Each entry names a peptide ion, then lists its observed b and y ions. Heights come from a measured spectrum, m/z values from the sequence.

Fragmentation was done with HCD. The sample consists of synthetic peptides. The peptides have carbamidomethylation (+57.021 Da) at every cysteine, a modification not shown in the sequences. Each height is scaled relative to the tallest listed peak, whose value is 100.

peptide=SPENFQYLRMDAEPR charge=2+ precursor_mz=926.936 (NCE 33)
  175.12 11% [y1]
  185.09 6% [b2]
  272.17 100% [y2]
  472.25 47% [y4]
  575.25 3% [b5]
  587.28 6% [y5]
  718.32 3% [y6]
  770.37 8% [y12²⁺]
  1381.62 31% [b11]
  1581.70 28% [b13]

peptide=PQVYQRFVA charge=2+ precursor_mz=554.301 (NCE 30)
  189.12 4% [y2]
  226.12 93% [b2]
  325.19 23% [b3]
  386.71 13% [b6²⁺]
  460.24 31% [b7²⁺]
  488.25 6% [b4]
  492.29 8% [y4]
  505.77 3% [y8²⁺]
  509.78 22% [b8²⁺]
  620.35 12% [y5]
  772.41 2% [b6]
  783.41 63% [y6]
  882.48 100% [y7]
  919.48 4% [b7]
  1010.54 30% [y8]

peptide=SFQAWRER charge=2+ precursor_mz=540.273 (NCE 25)
  175.12 100% [y1]
  235.11 22% [b2]
  304.16 17% [y2]
  359.19 11% [y5²⁺]
  363.17 28% [b3]
  423.22 33% [y6²⁺]
  434.20 17% [b4]
  460.26 6% [y3]
  496.76 11% [y7²⁺]
  646.34 11% [y4]
  717.38 11% [y5]
  776.38 11% [b6]
  845.44 11% [y6]
  905.43 72% [b7]

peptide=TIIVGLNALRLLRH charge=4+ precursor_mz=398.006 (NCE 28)
  156.08 11% [y1]
  215.14 22% [b2]
  328.22 4% [b3]
  404.27 7% [y6²⁺]
  421.27 4% [y11³⁺]
  425.26 4% [y3]
  439.79 23% [y7²⁺]
  484.31 5% [b5]
  496.81 58% [y8²⁺]
  538.35 2% [y4]
  553.35 5% [y9²⁺]
  581.86 100% [y10²⁺]
  582.88 18% [b11²⁺]
  631.40 36% [y11²⁺]

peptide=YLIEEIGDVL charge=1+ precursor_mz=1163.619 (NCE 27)
  277.15 18% [b2]
  390.24 13% [b3]
  516.30 11% [y5]
  519.28 22% [b4]
  645.35 7% [y6]
  648.32 100% [b5]
  761.41 44% [b6]
  774.39 9% [y7]
  818.43 14% [b7]
  887.47 6% [y8]
  933.46 62% [b8]
  1032.52 53% [b9]

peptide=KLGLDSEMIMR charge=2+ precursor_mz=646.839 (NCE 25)
  175.12 14% [y1]
  242.19 16% [b2]
  412.29 9% [b4]
  527.32 16% [b5]
  550.28 11% [y4]
  679.33 5% [y5]
  743.39 7% [b7]
  766.36 30% [y6]
  881.39 36% [y7]
  987.52 5% [b9]
  994.47 9% [y8]
  1051.49 100% [y9]
  1118.56 2% [b10]
  1164.58 75% [y10]

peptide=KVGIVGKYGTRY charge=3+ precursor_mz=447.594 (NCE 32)
  182.08 13% [y1]
  228.17 7% [b2]
  285.19 11% [b3]
  330.16 11% [y5²⁺]
  338.18 7% [y2]
  394.21 13% [y6²⁺]
  398.28 13% [b4]
  422.72 20% [y7²⁺]
  439.23 9% [y3]
  472.25 39% [y8²⁺]
  496.25 100% [y4]
  497.34 7% [b5]
  528.80 7% [y9²⁺]
  554.37 7% [b6]
  557.31 70% [y10²⁺]
  606.84 48% [y11²⁺]
  659.31 93% [y5]
  682.46 7% [b7]
  787.41 9% [y6]
  844.43 37% [y7]
  943.50 15% [y8]

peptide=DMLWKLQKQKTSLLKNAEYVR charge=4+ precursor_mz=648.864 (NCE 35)
  175.12 100% [y1]
  247.07 76% [b2]
  274.19 7% [y2]
  360.16 26% [b3]
  437.25 29% [y3]
  440.24 14% [y7²⁺]
  496.78 5% [y8²⁺]
  534.30 2% [b13³⁺]
  546.24 7% [b4]
  566.29 29% [y4]
  586.32 2% [b9²⁺]
  596.84 7% [y10²⁺]
  637.33 45% [y5]
  640.37 14% [y16³⁺]
  647.36 14% [y11²⁺]
  650.37 2% [b10²⁺]
  683.07 14% [y17³⁺]
  711.41 10% [y12²⁺]
  745.10 19% [y18³⁺]
  751.37 64% [y6]
  775.44 5% [y13²⁺]
  782.79 7% [y19³⁺]
  800.95 7% [b13²⁺]
  839.49 10% [y14²⁺]
  857.49 7% [b14²⁺]
  879.47 17% [y7]
  903.52 2% [y15²⁺]
  960.06 10% [y16²⁺]
  992.55 7% [y8]

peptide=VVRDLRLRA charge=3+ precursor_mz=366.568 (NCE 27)
  314.72 100% [y5²⁺]
  355.25 1% [b3]
  359.24 1% [y3]
  470.27 29% [b4]

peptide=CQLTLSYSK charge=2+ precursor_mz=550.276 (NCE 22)
  147.11 7% [y1]
  234.14 13% [y2]
  289.10 63% [b2]
  397.21 9% [y3]
  402.18 22% [b3]
  484.24 22% [y4]
  503.23 7% [b4]
  597.32 24% [y5]
  616.31 2% [b5]
  698.37 62% [y6]
  811.46 100% [y7]
  866.41 1% [b7]
  939.51 6% [y8]
  953.44 1% [b8]

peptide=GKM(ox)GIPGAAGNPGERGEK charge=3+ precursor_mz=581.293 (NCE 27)
  186.12 18% [b2]
  364.69 3% [b8²⁺]
  386.70 18% [y7²⁺]
  443.72 3% [y8²⁺]
  472.23 6% [y9²⁺]
  503.26 21% [b5]
  620.31 100% [y13²⁺]
  675.34 3% [y6]
  676.85 3% [y14²⁺]
  705.36 24% [y15²⁺]
  728.38 6% [b8]
  772.39 24% [y7]
  778.88 41% [y16²⁺]
  856.43 3% [b10]
  943.46 3% [y9]
  970.48 3% [b11]
  1239.61 6% [y13]

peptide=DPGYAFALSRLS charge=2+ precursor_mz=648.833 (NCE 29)
  106.05 18% [y1]
  213.09 29% [b2]
  219.13 9% [y2]
  270.11 62% [b3]
  375.24 15% [y3]
  432.75 1% [y8²⁺]
  433.17 45% [b4]
  462.27 20% [y4]
  504.21 50% [b5]
  514.28 2% [y9²⁺]
  539.77 9% [b10²⁺]
  575.35 29% [y5]
  591.32 12% [y11²⁺]
  596.31 8% [b11²⁺]
  646.39 67% [y6]
  651.28 17% [b6]
  722.31 8% [b7]
  793.46 75% [y7]
  835.40 4% [b8]
  864.49 100% [y8]
  922.43 4% [b9]
  1027.56 15% [y9]
  1084.58 21% [y10]
  1181.63 20% [y11]

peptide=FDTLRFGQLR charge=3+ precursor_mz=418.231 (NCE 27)
  175.12 3% [y1]
  263.10 6% [b2]
  388.73 3% [y6²⁺]
  445.27 8% [y7²⁺]
  473.28 2% [y4]
  495.80 76% [y8²⁺]
  553.31 100% [y9²⁺]
  620.35 4% [y5]

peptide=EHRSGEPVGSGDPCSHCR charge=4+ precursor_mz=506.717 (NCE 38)
  175.12 11% [y1]
  236.61 2% [y3²⁺]
  267.11 6% [b2]
  280.12 2% [y4²⁺]
  284.14 8% [b5²⁺]
  335.15 18% [y2]
  348.66 12% [b6²⁺]
  360.14 8% [y5²⁺]
  365.17 9% [b11³⁺]
  397.18 23% [b7²⁺]
  408.67 100% [y6²⁺]
  423.21 4% [b3]
  446.72 3% [b8²⁺]
  472.21 18% [y3]
  475.23 2% [b9²⁺]
  494.69 5% [y8²⁺]
  510.24 2% [b4]
  538.21 7% [y9²⁺]
  559.24 50% [y4]
  566.72 15% [y10²⁺]
  567.26 16% [b5]
  616.25 3% [y11²⁺]
  696.31 54% [b6]
  719.27 43% [y5]
  793.36 2% [b7]
  816.32 72% [y6]
  892.43 3% [b8]
  931.35 2% [y7]
  988.37 4% [y8]
  1075.40 2% [y9]
  1132.43 5% [y10]